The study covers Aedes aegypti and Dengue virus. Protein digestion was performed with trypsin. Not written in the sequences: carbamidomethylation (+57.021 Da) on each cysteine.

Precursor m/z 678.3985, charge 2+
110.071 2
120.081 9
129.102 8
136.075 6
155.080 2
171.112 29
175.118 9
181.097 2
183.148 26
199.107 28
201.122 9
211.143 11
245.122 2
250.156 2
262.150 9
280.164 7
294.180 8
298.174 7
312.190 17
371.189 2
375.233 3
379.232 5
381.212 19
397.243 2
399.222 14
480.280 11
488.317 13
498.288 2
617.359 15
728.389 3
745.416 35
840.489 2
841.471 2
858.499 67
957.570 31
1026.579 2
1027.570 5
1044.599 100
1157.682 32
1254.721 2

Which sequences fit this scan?
TPISVLQELLSR
Confidence: very high, 99%

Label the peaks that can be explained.
- 171.112: a(2)
- 175.118: y(1)
- 181.097: b(2)-H2O
- 183.148: internal PI-CO
- 199.107: b(2)
- 201.122: internal IS
- 211.143: internal PI
- 245.122: y(2)-NH3
- 262.150: y(2)
- 280.164: internal PIS-H2O
- 294.180: b(3)-H2O
- 298.174: internal PIS
- 312.190: b(3)
- 371.189: internal LQE
- 375.233: y(3)
- 381.212: b(4)-H2O
- 397.243: internal PISV
- 399.222: b(4)
- 480.280: b(5)-H2O
- 488.317: y(4)
- 498.288: b(5)
- 617.359: y(5)
- 728.389: y(6)-NH3
- 745.416: y(6)
- 840.489: y(7)-H2O
- 841.471: y(7)-NH3
- 858.499: y(7)
- 957.570: y(8)
- 1027.570: y(9)-NH3
- 1044.599: y(9)
- 1157.682: y(10)

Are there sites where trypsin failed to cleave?
Zero missed sites.

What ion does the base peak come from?
The identity of the m/z 1044.599 peak is y(9): the last 9 residues (SVLQELLSR), charge 1+.

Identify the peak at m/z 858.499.
The signal at m/z 858.499 corresponds to y(7), namely the last 7 residues (LQELLSR), charge 1+.